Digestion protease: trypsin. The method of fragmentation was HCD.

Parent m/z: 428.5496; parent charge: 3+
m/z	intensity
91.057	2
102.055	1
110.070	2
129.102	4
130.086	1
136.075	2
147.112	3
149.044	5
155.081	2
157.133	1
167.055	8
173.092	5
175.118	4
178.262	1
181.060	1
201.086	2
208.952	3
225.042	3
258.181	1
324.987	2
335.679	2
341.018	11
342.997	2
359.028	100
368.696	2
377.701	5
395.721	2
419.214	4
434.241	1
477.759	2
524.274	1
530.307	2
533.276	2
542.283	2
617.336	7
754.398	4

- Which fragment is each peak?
  102.055 is immonium E; 110.070 is immonium H; 173.092 is a2; 175.118 is y1; 201.086 is b2; 368.696 is y7-H2O++; 377.701 is y7++; 434.241 is y8++; 477.759 is y9++; 530.307 is y5; 533.276 is y10-H2O++; 542.283 is y10++; 617.336 is y6; 754.398 is y7

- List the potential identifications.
  AEESIHSGNALR
P(correct): 99%
Other contenders: none

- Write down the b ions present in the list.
  b2.

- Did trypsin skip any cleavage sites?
  None were missed.